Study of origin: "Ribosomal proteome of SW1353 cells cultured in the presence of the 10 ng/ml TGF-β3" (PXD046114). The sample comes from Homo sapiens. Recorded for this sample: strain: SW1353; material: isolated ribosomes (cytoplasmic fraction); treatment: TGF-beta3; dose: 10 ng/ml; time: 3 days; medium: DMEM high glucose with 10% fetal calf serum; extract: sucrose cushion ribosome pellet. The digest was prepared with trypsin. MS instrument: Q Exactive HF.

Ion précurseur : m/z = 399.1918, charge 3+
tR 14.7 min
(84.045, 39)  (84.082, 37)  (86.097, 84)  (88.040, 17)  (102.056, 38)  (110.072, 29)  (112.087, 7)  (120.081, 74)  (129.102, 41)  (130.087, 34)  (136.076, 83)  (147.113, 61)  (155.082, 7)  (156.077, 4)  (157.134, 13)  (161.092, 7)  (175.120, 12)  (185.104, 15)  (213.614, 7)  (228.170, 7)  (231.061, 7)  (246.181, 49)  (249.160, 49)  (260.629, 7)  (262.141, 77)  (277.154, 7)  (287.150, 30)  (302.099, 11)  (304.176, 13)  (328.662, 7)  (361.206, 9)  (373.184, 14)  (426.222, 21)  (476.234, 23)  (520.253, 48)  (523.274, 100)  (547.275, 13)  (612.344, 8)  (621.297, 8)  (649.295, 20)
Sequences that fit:
1. FRTDEADDVK [very strong]
Mods: none
Theoretical neutral mass: 1194.5517 Da
Precursor mass error: +1.6 ppm
Matched intensity: 53%
Bond coverage: 7 of 9
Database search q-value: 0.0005
Protein match: Ribosome quality control complex subunit NEMF (NEMF, O60524)
Position in protein: 137-146
Species: Homo sapiens
Precursor neutral mass: 1194.554 Da
Matched peaks: y_1 (147.113); y_2 (246.181); y_3 (361.206); y_4 (476.234); y_5 (547.275); b_2 (304.176); b_4 (520.253); b_4^2+ (260.629); b_5 (649.295); y_1-H2O (129.102); y_1-NH3 (130.087); y_2-H2O (228.170); b_2-NH3 (287.150); a_5 (621.297); int(ADD) (302.099); int(RTD) (373.184); E-H2O immonium (84.045); K-NH3 immonium (84.082); D immonium (88.040); E immonium (102.056); R-NH3 immonium (112.087); F immonium (120.081)